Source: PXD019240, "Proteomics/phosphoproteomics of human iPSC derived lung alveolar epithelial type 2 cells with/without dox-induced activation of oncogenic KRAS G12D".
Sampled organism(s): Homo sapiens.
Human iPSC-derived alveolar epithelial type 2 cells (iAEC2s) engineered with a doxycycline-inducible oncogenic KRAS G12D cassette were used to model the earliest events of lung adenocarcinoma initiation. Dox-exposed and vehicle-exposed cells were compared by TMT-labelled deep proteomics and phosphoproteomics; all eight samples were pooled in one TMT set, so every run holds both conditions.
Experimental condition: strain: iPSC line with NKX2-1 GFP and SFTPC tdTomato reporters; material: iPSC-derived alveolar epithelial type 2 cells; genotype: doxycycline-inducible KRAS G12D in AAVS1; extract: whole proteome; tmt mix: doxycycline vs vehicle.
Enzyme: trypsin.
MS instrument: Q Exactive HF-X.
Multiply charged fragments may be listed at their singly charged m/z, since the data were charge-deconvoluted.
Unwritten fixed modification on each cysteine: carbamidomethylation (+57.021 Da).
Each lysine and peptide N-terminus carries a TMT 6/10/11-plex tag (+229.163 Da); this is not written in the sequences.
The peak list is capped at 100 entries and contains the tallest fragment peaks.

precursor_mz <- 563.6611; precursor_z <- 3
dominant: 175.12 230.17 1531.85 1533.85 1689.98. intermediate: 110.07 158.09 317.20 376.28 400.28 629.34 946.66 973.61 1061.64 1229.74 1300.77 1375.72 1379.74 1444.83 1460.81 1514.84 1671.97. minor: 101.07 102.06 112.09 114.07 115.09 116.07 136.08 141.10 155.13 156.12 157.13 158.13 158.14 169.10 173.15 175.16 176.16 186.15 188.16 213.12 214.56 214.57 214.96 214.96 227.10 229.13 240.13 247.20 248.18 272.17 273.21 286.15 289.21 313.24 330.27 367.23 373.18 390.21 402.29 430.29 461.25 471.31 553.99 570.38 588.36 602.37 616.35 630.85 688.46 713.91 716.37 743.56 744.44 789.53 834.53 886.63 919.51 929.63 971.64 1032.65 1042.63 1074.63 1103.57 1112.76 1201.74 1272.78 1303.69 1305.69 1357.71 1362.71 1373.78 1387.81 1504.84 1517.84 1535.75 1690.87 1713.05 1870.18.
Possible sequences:
#1 SLGEKSPAASGAR [99%]
Modified residues: only the fixed ones
Chemical formula: C66[13C]8H127N19[15N]2O23
Precursor mass error: -0.5 ppm
Share of listed intensity explained: 24%
Protein: Surfeit locus protein 6 (SURF6, O75683)
Measured neutral mass: 1687.961 Da
Fragment assignments: 102.06 [E immonium]; 112.09 [R-NH3 immonium]; 158.09 [y1-NH3]; 175.12 [y1]; 229.13 [y2-NH3]; 230.17 [cleaved tag]; 286.15 [y3-NH3]; 289.21 [a1]; 317.20 [b1]; 373.18 [y4-NH3]; 390.21 [y4]; 402.29 [a2]; 430.29 [b2]; 461.25 [y5]; 588.36 [a4]; 616.35 [b4]; 629.34 [y7]; 716.37 [y8]; 973.61 [b5]; 1042.63 [b6-H2O]